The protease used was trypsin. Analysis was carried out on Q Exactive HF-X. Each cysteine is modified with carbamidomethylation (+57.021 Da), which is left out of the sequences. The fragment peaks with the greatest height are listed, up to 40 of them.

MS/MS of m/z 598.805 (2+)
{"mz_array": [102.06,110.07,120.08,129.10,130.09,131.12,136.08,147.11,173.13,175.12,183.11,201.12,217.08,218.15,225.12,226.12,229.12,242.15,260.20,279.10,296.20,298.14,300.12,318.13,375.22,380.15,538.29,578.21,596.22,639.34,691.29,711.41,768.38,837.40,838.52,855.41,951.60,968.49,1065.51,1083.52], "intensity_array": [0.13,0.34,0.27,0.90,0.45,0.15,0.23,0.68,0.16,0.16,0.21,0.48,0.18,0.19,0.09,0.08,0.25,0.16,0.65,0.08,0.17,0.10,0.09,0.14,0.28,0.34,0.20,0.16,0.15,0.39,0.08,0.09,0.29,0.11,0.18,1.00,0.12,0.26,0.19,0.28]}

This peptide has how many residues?
Residue count: 9.

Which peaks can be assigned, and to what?
147.11 → y(1) +K
375.22 → y(3) +VE
538.29 → y(4) +Y
639.34 → y(5) +T
768.38 → y(6) +E
129.10 → y(1)-H2O
130.09 → y(1)-NH3
102.06 → imm(E)
110.07 → imm(H)
136.08 → imm(Y)

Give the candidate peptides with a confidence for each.
KHYETYVEK (90%)

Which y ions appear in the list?
y1, y3, y4, y5 and y6.

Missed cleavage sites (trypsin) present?
1, located after K1.

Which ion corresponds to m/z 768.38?
The peak at m/z 768.38 comes from y(6), that is, the last 6 residues (ETYVEK), charge 1+.